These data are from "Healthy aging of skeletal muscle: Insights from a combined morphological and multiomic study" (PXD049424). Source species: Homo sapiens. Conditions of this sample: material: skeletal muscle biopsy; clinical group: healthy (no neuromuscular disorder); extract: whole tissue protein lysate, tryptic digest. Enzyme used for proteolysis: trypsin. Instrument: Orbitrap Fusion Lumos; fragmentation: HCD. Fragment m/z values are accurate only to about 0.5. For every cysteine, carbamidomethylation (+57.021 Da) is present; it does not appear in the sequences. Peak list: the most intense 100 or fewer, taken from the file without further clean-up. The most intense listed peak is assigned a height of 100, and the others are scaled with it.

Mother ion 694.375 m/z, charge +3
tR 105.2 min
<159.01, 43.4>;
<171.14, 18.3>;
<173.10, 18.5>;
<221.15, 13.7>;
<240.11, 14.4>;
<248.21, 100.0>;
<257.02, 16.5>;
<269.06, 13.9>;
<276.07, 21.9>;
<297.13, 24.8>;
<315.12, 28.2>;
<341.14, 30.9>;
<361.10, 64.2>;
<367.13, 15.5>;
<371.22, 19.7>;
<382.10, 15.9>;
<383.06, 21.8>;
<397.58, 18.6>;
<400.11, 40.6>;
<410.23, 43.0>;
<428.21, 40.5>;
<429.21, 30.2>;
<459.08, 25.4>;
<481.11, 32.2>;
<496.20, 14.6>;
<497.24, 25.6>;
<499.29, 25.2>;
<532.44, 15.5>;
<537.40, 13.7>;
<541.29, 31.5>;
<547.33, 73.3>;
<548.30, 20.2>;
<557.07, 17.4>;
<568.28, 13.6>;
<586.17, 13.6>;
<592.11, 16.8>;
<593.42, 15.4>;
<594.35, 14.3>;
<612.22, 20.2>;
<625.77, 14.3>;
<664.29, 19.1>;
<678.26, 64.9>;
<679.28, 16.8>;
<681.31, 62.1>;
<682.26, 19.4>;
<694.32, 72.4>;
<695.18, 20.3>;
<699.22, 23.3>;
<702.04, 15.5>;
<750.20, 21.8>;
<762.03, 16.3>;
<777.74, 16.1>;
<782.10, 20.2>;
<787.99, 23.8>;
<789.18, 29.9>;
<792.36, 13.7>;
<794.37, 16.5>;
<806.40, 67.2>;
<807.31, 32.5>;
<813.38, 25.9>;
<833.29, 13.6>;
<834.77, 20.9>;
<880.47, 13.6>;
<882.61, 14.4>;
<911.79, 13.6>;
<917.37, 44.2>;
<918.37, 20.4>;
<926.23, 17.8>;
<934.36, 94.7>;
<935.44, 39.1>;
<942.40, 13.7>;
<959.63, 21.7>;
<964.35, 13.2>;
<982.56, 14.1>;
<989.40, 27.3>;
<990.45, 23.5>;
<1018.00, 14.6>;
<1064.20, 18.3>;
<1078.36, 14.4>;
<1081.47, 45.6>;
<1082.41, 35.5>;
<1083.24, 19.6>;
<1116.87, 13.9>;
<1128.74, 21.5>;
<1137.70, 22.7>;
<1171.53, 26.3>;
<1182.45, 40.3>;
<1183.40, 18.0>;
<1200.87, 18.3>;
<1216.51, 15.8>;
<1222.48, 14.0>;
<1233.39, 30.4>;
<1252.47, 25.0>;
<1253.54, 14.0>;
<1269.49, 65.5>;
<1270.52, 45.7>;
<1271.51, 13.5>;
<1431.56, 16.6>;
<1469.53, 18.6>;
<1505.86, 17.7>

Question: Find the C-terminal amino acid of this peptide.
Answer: The residue is lysine (K).

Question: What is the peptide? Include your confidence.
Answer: IGGSILASLSTFQQMWITK, 99%

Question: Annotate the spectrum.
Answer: 159.01 [imm(W)], 171.14 [b(2)], 248.21 [y(2)], 297.13 [b(4)-H2O], 315.12 [b(4)], 361.10 [y(3)], 410.23 [b(5)-H2O], 428.21 [b(5)], 541.29 [b(6)], 547.33 [y(4)], 548.30 [y(4) M+1], 592.11 [y(9)^2], 612.22 [b(7)], 678.26 [y(5)], 679.28 [y(5) M+1], 681.31 [b(8)-H2O], 682.26 [b(8)-H2O M+1], 699.22 [b(8)], 806.40 [y(6)], 807.31 [y(6) M+1], 917.37 [b(17)^2], 934.36 [y(7)], 935.44 [y(7) M+1], 1081.47 [y(8)], 1082.41 [y(8) M+1], 1182.45 [y(9)], 1183.40 [y(9) M+1], 1269.49 [y(10)], 1270.52 [y(10) M+1], 1469.53 [y(12)]

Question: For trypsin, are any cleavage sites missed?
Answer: No.

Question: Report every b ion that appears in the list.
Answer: b2, b4, b5, b6, b7, b8 and b17.

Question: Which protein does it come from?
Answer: Actin, alpha skeletal muscle (ACTA1, P68133), residues 343 to 361.